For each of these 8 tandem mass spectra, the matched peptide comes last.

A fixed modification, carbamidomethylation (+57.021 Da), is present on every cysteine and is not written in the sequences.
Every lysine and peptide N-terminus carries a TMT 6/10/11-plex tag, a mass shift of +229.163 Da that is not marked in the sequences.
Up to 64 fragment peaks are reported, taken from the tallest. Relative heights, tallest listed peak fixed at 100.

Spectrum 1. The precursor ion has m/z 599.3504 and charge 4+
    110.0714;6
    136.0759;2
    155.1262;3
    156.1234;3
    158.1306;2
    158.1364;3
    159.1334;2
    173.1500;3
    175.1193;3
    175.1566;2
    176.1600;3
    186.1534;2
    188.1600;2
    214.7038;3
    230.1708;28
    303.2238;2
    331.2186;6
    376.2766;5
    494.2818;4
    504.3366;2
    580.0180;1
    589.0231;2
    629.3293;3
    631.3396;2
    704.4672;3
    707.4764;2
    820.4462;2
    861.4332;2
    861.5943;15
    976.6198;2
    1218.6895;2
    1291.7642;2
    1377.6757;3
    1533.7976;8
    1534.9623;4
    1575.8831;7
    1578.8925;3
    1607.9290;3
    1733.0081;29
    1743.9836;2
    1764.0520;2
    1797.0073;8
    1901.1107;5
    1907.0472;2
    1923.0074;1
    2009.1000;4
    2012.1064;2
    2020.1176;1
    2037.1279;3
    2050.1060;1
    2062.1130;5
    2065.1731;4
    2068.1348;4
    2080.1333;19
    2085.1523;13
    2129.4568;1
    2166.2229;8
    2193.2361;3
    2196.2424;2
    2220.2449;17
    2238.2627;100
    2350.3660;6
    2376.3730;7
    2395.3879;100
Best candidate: TYHTEKAEDKQK
Conf.: 90%
Explained peaks:
    110.0714;6 [H immonium]
    136.0759;2 [Y immonium]
    155.1262;3 [?]
    156.1234;3 [?]
    158.1306;2 [?]
    158.1364;3 [?]
    159.1334;2 [?]
    173.1500;3 [?]
    175.1193;3 [?]
    175.1566;2 [?]
    176.1600;3 [?]
    186.1534;2 [?]
    188.1600;2 [?]
    214.7038;3 [?]
    230.1708;28 [cleaved tag]
    303.2238;2 [a1]
    331.2186;6 [b1]
    376.2766;5 [y1]
    494.2818;4 [b2]
    504.3366;2 [y2]
    580.0180;1 [?]
    589.0231;2 [?]
    629.3293;3 [?]
    631.3396;2 [b3]
    704.4672;3 [?]
    707.4764;2 [?]
    820.4462;2 [?]
    861.4332;2 [b5]
    861.5943;15 [y3]
    976.6198;2 [y4]
    1218.6895;2 [b6]
    1291.7642;2 [?]
    1377.6757;3 [?]
    1533.7976;8 [b9]
    1534.9623;4 [?]
    1575.8831;7 [?]
    1578.8925;3 [?]
    1607.9290;3 [?]
    1733.0081;29 [?]
    1743.9836;2 [?]
    1764.0520;2 [y9]
    1797.0073;8 [?]
    1901.1107;5 [y10]
    1907.0472;2 [?]
    1923.0074;1 [?]
    2009.1000;4 [?]
    2012.1064;2 [?]
    2020.1176;1 [?]
    2037.1279;3 [?]
    2050.1060;1 [?]
    2062.1130;5 [?]
    2065.1731;4 [?]
    2068.1348;4 [?]
    2080.1333;19 [?]
    2085.1523;13 [?]
    2129.4568;1 [?]
    2166.2229;8 [?]
    2193.2361;3 [?]
    2196.2424;2 [?]
    2220.2449;17 [?]
    2238.2627;100 [?]
    2350.3660;6 [?]
    2376.3730;7 [?]
    2395.3879;100 [?]

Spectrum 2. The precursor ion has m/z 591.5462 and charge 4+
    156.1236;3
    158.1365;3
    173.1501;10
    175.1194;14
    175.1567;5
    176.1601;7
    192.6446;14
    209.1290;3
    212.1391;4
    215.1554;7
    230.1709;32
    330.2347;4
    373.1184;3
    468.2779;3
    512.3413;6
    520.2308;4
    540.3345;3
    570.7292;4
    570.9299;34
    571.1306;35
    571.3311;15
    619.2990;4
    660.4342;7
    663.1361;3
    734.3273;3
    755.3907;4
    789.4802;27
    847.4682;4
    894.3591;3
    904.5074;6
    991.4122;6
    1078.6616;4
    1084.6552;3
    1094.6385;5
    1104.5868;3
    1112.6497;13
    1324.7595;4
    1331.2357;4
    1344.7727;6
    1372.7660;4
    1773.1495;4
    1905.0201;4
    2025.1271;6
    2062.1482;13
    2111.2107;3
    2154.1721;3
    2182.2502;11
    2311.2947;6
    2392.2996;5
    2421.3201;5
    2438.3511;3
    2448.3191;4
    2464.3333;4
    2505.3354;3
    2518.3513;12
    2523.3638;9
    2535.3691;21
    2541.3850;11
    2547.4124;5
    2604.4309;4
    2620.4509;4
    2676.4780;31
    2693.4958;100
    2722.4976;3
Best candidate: THTGEKPYPCDVCGQR
Conf.: 90%
Explained peaks:
    156.1236;3 [?]
    158.1365;3 [?]
    173.1501;10 [?]
    175.1194;14 [y1]
    175.1567;5 [?]
    176.1601;7 [?]
    192.6446;14 [?]
    209.1290;3 [?]
    212.1391;4 [?]
    215.1554;7 [?]
    230.1709;32 [cleaved tag]
    330.2347;4 [?]
    373.1184;3 [?]
    468.2779;3 [b2]
    512.3413;6 [?]
    520.2308;4 [y4]
    540.3345;3 [?]
    570.7292;4 [?]
    570.9299;34 [?]
    571.1306;35 [?]
    571.3311;15 [?]
    619.2990;4 [y5]
    660.4342;7 [?]
    663.1361;3 [?]
    734.3273;3 [y6]
    755.3907;4 [b5]
    789.4802;27 [?]
    847.4682;4 [?]
    894.3591;3 [y7]
    904.5074;6 [?]
    991.4122;6 [y8]
    1078.6616;4 [?]
    1084.6552;3 [a6]
    1094.6385;5 [b6-H2O]
    1104.5868;3 [?]
    1112.6497;13 [b6]
    1324.7595;4 [?]
    1331.2357;4 [?]
    1344.7727;6 [a8]
    1372.7660;4 [b8]
    1773.1495;4 [?]
    1905.0201;4 [?]
    2025.1271;6 [?]
    2062.1482;13 [?]
    2111.2107;3 [?]
    2154.1721;3 [?]
    2182.2502;11 [?]
    2311.2947;6 [?]
    2392.2996;5 [?]
    2421.3201;5 [?]
    2438.3511;3 [?]
    2448.3191;4 [?]
    2464.3333;4 [?]
    2505.3354;3 [?]
    2518.3513;12 [?]
    2523.3638;9 [?]
    2535.3691;21 [?]
    2541.3850;11 [?]
    2547.4124;5 [?]
    2604.4309;4 [?]
    2620.4509;4 [?]
    2676.4780;31 [?]
    2693.4958;100 [?]
    2722.4976;3 [?]

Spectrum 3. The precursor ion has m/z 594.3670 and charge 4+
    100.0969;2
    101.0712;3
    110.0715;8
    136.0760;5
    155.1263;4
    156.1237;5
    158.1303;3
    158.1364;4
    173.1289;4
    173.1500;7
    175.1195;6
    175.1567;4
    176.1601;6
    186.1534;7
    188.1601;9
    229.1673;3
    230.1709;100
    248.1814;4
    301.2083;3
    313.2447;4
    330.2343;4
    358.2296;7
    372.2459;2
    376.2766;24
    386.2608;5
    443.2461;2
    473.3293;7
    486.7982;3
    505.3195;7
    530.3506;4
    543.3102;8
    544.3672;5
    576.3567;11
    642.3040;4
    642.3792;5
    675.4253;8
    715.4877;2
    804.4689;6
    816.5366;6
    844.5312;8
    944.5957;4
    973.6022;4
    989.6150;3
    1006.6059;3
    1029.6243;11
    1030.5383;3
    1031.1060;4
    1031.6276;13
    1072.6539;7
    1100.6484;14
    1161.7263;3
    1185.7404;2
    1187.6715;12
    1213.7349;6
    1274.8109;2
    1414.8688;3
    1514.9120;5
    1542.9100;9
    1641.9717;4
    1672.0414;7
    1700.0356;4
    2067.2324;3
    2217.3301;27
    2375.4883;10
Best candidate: QKEQQLKEVAEK
Conf.: 99%
Explained peaks:
    100.0969;2 [?]
    101.0712;3 [Q immonium]
    110.0715;8 [?]
    136.0760;5 [?]
    155.1263;4 [?]
    156.1237;5 [?]
    158.1303;3 [?]
    158.1364;4 [?]
    173.1289;4 [?]
    173.1500;7 [?]
    175.1195;6 [?]
    175.1567;4 [?]
    176.1601;6 [?]
    186.1534;7 [?]
    188.1601;9 [?]
    229.1673;3 [?]
    230.1709;100 [cleaved tag]
    248.1814;4 [?]
    301.2083;3 [?]
    313.2447;4 [?]
    330.2343;4 [a1]
    358.2296;7 [b1]
    372.2459;2 [?]
    376.2766;24 [y1]
    386.2608;5 [?]
    443.2461;2 [?]
    473.3293;7 [?]
    486.7982;3 [b4²⁺]
    505.3195;7 [y2]
    530.3506;4 [?]
    543.3102;8 [?]
    544.3672;5 [?]
    576.3567;11 [y3]
    642.3040;4 [?]
    642.3792;5 [?]
    675.4253;8 [y4]
    715.4877;2 [b2]
    804.4689;6 [y5]
    816.5366;6 [a3]
    844.5312;8 [b3]
    944.5957;4 [?]
    973.6022;4 [?]
    989.6150;3 [?]
    1006.6059;3 [?]
    1029.6243;11 [?]
    1030.5383;3 [?]
    1031.1060;4 [?]
    1031.6276;13 [?]
    1072.6539;7 [a5]
    1100.6484;14 [b5]
    1161.7263;3 [y6]
    1185.7404;2 [a6]
    1187.6715;12 [?]
    1213.7349;6 [b6]
    1274.8109;2 [y7]
    1414.8688;3 [?]
    1514.9120;5 [?]
    1542.9100;9 [?]
    1641.9717;4 [y10-H2O]
    1672.0414;7 [a8]
    1700.0356;4 [b8]
    2067.2324;3 [?]
    2217.3301;27 [?]
    2375.4883;10 [?]

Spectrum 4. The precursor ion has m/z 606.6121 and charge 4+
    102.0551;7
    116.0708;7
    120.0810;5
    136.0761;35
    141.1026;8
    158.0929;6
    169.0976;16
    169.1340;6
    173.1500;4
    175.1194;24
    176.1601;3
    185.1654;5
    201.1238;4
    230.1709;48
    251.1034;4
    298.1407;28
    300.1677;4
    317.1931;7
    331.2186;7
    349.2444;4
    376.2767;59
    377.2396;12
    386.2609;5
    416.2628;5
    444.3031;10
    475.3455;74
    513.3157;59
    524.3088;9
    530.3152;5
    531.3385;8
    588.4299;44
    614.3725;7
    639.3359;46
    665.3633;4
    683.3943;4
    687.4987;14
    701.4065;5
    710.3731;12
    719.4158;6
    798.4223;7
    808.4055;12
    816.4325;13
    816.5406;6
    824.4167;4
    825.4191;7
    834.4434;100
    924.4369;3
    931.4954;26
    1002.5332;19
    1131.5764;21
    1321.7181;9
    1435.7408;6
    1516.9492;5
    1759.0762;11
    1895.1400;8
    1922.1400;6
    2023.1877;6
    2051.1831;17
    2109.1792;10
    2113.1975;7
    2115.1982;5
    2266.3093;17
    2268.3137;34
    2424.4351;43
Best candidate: SLKGWKEIEYEVVR
Conf.: 90%
Explained peaks:
    102.0551;7 [E immonium]
    116.0708;7 [?]
    120.0810;5 [?]
    136.0761;35 [Y immonium]
    141.1026;8 [?]
    158.0929;6 [y1-NH3]
    169.0976;16 [?]
    169.1340;6 [?]
    173.1500;4 [?]
    175.1194;24 [y1]
    176.1601;3 [?]
    185.1654;5 [?]
    201.1238;4 [?]
    230.1709;48 [cleaved tag]
    251.1034;4 [?]
    298.1407;28 [?]
    300.1677;4 [?]
    317.1931;7 [?]
    331.2186;7 [?]
    349.2444;4 [?]
    376.2767;59 [?]
    377.2396;12 [?]
    386.2609;5 [?]
    416.2628;5 [?]
    444.3031;10 [?]
    475.3455;74 [?]
    513.3157;59 [?]
    524.3088;9 [?]
    530.3152;5 [?]
    531.3385;8 [?]
    588.4299;44 [?]
    614.3725;7 [?]
    639.3359;46 [?]
    665.3633;4 [y5]
    683.3943;4 [?]
    687.4987;14 [?]
    701.4065;5 [?]
    710.3731;12 [?]
    719.4158;6 [?]
    798.4223;7 [?]
    808.4055;12 [?]
    816.4325;13 [?]
    816.5406;6 [?]
    824.4167;4 [?]
    825.4191;7 [?]
    834.4434;100 [?]
    924.4369;3 [?]
    931.4954;26 [?]
    1002.5332;19 [?]
    1131.5764;21 [?]
    1321.7181;9 [?]
    1435.7408;6 [?]
    1516.9492;5 [b7]
    1759.0762;11 [b9]
    1895.1400;8 [?]
    1922.1400;6 [b10]
    2023.1877;6 [a11]
    2051.1831;17 [b11]
    2109.1792;10 [?]
    2113.1975;7 [?]
    2115.1982;5 [?]
    2266.3093;17 [?]
    2268.3137;34 [?]
    2424.4351;43 [?]

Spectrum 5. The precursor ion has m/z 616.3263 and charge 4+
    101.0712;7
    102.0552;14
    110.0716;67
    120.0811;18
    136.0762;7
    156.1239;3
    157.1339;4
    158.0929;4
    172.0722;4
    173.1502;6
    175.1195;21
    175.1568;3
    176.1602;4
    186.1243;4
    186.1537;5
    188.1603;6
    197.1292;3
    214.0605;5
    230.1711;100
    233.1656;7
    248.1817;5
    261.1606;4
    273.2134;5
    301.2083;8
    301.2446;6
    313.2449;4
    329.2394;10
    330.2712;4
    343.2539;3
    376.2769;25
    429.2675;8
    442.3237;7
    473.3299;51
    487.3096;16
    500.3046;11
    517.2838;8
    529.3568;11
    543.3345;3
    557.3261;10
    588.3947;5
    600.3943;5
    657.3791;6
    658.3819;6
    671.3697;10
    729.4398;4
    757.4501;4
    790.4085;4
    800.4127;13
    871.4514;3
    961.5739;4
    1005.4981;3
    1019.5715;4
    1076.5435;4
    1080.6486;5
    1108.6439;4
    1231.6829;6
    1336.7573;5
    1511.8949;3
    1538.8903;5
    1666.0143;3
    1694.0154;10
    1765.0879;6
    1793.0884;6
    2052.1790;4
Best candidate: AAGAGNEAAALFLATNGAHVNHR
Conf.: 99%
Explained peaks:
    101.0712;7 [?]
    102.0552;14 [E immonium]
    110.0716;67 [H immonium]
    120.0811;18 [F immonium]
    136.0762;7 [?]
    156.1239;3 [?]
    157.1339;4 [?]
    158.0929;4 [y1-NH3]
    172.0722;4 [?]
    173.1502;6 [?]
    175.1195;21 [y1]
    175.1568;3 [?]
    176.1602;4 [?]
    186.1243;4 [?]
    186.1537;5 [?]
    188.1603;6 [?]
    197.1292;3 [?]
    214.0605;5 [?]
    230.1711;100 [cleaved tag]
    233.1656;7 [?]
    248.1817;5 [?]
    261.1606;4 [?]
    273.2134;5 [a1]
    301.2083;8 [b1]
    301.2446;6 [?]
    313.2449;4 [?]
    329.2394;10 [?]
    330.2712;4 [?]
    343.2539;3 [?]
    376.2769;25 [?]
    429.2675;8 [b3]
    442.3237;7 [?]
    473.3299;51 [?]
    487.3096;16 [?]
    500.3046;11 [b4]
    517.2838;8 [?]
    529.3568;11 [?]
    543.3345;3 [?]
    557.3261;10 [b5]
    588.3947;5 [?]
    600.3943;5 [?]
    657.3791;6 [?]
    658.3819;6 [?]
    671.3697;10 [b6]
    729.4398;4 [?]
    757.4501;4 [?]
    790.4085;4 [y7]
    800.4127;13 [b7]
    871.4514;3 [b8]
    961.5739;4 [?]
    1005.4981;3 [y9]
    1019.5715;4 [?]
    1076.5435;4 [y10]
    1080.6486;5 [?]
    1108.6439;4 [?]
    1231.6829;6 [?]
    1336.7573;5 [?]
    1511.8949;3 [?]
    1538.8903;5 [?]
    1666.0143;3 [?]
    1694.0154;10 [?]
    1765.0879;6 [?]
    1793.0884;6 [?]
    2052.1790;4 [?]

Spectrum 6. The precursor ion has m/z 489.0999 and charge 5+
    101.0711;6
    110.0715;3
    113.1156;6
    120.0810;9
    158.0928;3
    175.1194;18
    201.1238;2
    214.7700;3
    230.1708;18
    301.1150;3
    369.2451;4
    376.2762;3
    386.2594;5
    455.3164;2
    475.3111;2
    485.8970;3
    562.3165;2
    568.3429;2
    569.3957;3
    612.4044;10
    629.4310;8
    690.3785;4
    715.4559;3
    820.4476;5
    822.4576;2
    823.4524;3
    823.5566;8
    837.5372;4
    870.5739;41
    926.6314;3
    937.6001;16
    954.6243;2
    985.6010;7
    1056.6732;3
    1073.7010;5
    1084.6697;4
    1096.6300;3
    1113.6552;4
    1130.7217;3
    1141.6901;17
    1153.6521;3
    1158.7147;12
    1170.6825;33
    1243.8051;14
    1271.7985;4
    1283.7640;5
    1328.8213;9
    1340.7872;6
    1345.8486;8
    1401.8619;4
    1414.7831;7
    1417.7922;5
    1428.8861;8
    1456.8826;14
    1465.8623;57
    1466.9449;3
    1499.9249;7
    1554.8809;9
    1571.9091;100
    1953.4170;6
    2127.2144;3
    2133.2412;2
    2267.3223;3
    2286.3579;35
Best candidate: RPKNFGIGQDIQPKR
Conf.: 99%
Explained peaks:
    101.0711;6 [Q immonium]
    110.0715;3 [?]
    113.1156;6 [?]
    120.0810;9 [F immonium]
    158.0928;3 [y1-NH3]
    175.1194;18 [y1]
    201.1238;2 [?]
    214.7700;3 [?]
    230.1708;18 [cleaved tag]
    301.1150;3 [int GQD]
    369.2451;4 [?]
    376.2762;3 [?]
    386.2594;5 [?]
    455.3164;2 [int PK]
    475.3111;2 [?]
    485.8970;3 [?]
    562.3165;2 [?]
    568.3429;2 [?]
    569.3957;3 [?]
    612.4044;10 [y3-NH3]
    629.4310;8 [y3]
    690.3785;4 [?]
    715.4559;3 [?]
    820.4476;5 [?]
    822.4576;2 [?]
    823.4524;3 [?]
    823.5566;8 [b3-NH3]
    837.5372;4 [?]
    870.5739;41 [y5]
    926.6314;3 [a4]
    937.6001;16 [b4-NH3]
    954.6243;2 [b4]
    985.6010;7 [y6]
    1056.6732;3 [?]
    1073.7010;5 [?]
    1084.6697;4 [b5-NH3]
    1096.6300;3 [y7-NH3]
    1113.6552;4 [y7]
    1130.7217;3 [a6]
    1141.6901;17 [b6-NH3]
    1153.6521;3 [y8-NH3]
    1158.7147;12 [b6]
    1170.6825;33 [y8]
    1243.8051;14 [a7]
    1271.7985;4 [b7]
    1283.7640;5 [y9]
    1328.8213;9 [b8]
    1340.7872;6 [y10]
    1345.8486;8 [?]
    1401.8619;4 [?]
    1414.7831;7 [?]
    1417.7922;5 [?]
    1428.8861;8 [a9]
    1456.8826;14 [b9]
    1465.8623;57 [?]
    1466.9449;3 [?]
    1499.9249;7 [?]
    1554.8809;9 [b10-NH3]
    1571.9091;100 [b10]
    1953.4170;6 [?]
    2127.2144;3 [?]
    2133.2412;2 [?]
    2267.3223;3 [?]
    2286.3579;35 [?]

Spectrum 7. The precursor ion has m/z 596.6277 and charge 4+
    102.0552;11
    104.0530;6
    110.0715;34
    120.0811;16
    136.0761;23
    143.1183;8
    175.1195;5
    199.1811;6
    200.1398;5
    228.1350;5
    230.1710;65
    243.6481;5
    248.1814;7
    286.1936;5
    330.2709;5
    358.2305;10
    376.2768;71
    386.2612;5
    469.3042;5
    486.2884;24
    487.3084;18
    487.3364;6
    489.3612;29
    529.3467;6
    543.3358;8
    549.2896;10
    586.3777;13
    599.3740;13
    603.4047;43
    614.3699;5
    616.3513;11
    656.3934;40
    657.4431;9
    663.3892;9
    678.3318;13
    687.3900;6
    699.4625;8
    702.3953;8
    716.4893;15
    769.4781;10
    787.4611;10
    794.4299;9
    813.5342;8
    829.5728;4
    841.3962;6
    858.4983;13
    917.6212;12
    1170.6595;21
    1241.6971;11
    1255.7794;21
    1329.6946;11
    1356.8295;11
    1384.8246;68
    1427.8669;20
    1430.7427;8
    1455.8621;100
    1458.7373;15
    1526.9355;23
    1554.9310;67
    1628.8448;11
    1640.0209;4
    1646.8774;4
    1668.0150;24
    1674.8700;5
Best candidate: QQLGIEKEAVLLNLK
Conf.: 99%
Explained peaks:
    102.0552;11 [E immonium]
    104.0530;6 [?]
    110.0715;34 [?]
    120.0811;16 [?]
    136.0761;23 [?]
    143.1183;8 [?]
    175.1195;5 [?]
    199.1811;6 [?]
    200.1398;5 [int LN-CO]
    228.1350;5 [int LN]
    230.1710;65 [cleaved tag]
    243.6481;5 [?]
    248.1814;7 [?]
    286.1936;5 [?]
    330.2709;5 [?]
    358.2305;10 [b1]
    376.2768;71 [y1]
    386.2612;5 [?]
    469.3042;5 [?]
    486.2884;24 [b2]
    487.3084;18 [int EK]
    487.3364;6 [?]
    489.3612;29 [y2]
    529.3467;6 [?]
    543.3358;8 [?]
    549.2896;10 [?]
    586.3777;13 [y3-NH3]
    599.3740;13 [b3]
    603.4047;43 [y3]
    614.3699;5 [?]
    616.3513;11 [int EKE]
    656.3934;40 [b4]
    657.4431;9 [?]
    663.3892;9 [?]
    678.3318;13 [?]
    687.3900;6 [int EKEA]
    699.4625;8 [y4-NH3]
    702.3953;8 [?]
    716.4893;15 [y4]
    769.4781;10 [b5]
    787.4611;10 [?]
    794.4299;9 [?]
    813.5342;8 [?]
    829.5728;4 [y5]
    841.3962;6 [?]
    858.4983;13 [?]
    917.6212;12 [?]
    1170.6595;21 [?]
    1241.6971;11 [?]
    1255.7794;21 [b7]
    1329.6946;11 [?]
    1356.8295;11 [a8]
    1384.8246;68 [b8]
    1427.8669;20 [a9]
    1430.7427;8 [?]
    1455.8621;100 [b9]
    1458.7373;15 [?]
    1526.9355;23 [a10]
    1554.9310;67 [b10]
    1628.8448;11 [?]
    1640.0209;4 [a11]
    1646.8774;4 [?]
    1668.0150;24 [b11]
    1674.8700;5 [?]

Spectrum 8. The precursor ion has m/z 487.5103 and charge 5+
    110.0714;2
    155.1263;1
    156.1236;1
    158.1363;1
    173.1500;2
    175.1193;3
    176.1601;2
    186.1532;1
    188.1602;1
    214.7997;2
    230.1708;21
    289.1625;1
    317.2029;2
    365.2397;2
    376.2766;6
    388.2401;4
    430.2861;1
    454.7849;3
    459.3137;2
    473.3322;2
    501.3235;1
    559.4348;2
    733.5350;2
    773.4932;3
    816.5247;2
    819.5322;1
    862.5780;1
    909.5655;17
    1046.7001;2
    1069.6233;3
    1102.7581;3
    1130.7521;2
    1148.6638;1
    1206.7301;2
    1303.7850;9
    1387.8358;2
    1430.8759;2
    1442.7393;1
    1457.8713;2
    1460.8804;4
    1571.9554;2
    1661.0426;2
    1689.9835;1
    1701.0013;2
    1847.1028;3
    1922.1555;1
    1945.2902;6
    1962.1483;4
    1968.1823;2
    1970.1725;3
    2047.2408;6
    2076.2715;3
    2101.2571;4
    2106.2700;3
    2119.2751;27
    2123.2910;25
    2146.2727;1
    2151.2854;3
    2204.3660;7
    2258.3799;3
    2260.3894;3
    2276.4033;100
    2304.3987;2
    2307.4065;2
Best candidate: KGEKPCALEKK
Conf.: 90%
Explained peaks:
    110.0714;2 [?]
    155.1263;1 [?]
    156.1236;1 [?]
    158.1363;1 [?]
    173.1500;2 [?]
    175.1193;3 [?]
    176.1601;2 [?]
    186.1532;1 [?]
    188.1602;1 [?]
    214.7997;2 [?]
    230.1708;21 [cleaved tag]
    289.1625;1 [?]
    317.2029;2 [?]
    365.2397;2 [?]
    376.2766;6 [y1]
    388.2401;4 [?]
    430.2861;1 [?]
    454.7849;3 [?]
    459.3137;2 [?]
    473.3322;2 [?]
    501.3235;1 [?]
    559.4348;2 [a1]
    733.5350;2 [y2]
    773.4932;3 [b3]
    816.5247;2 [?]
    819.5322;1 [?]
    862.5780;1 [y3]
    909.5655;17 [?]
    1046.7001;2 [y5]
    1069.6233;3 [?]
    1102.7581;3 [a4]
    1130.7521;2 [b4]
    1148.6638;1 [?]
    1206.7301;2 [y6]
    1303.7850;9 [y7]
    1387.8358;2 [b6]
    1430.8759;2 [?]
    1442.7393;1 [?]
    1457.8713;2 [?]
    1460.8804;4 [?]
    1571.9554;2 [b8]
    1661.0426;2 [y8]
    1689.9835;1 [?]
    1701.0013;2 [b9]
    1847.1028;3 [y10]
    1922.1555;1 [?]
    1945.2902;6 [?]
    1962.1483;4 [?]
    1968.1823;2 [?]
    1970.1725;3 [?]
    2047.2408;6 [?]
    2076.2715;3 [?]
    2101.2571;4 [?]
    2106.2700;3 [?]
    2119.2751;27 [?]
    2123.2910;25 [?]
    2146.2727;1 [?]
    2151.2854;3 [?]
    2204.3660;7 [?]
    2258.3799;3 [?]
    2260.3894;3 [?]
    2276.4033;100 [?]
    2304.3987;2 [?]
    2307.4065;2 [?]

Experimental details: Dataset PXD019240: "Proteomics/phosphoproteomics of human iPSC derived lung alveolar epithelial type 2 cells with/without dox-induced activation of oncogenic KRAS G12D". The biological material was derived from Homo sapiens. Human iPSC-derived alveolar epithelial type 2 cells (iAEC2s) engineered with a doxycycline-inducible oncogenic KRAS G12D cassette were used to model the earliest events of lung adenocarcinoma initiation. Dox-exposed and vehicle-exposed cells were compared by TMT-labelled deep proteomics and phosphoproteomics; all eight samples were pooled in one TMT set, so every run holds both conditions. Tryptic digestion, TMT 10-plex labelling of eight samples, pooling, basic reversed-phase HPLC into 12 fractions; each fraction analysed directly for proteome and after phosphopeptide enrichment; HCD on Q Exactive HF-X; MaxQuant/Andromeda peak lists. The sample was digested using trypsin. The mass spectrometer used for acquisition was Q Exactive HF-X. Peaks come from MaxQuant's processed lists, in which most multiply charged fragments are given as 1+.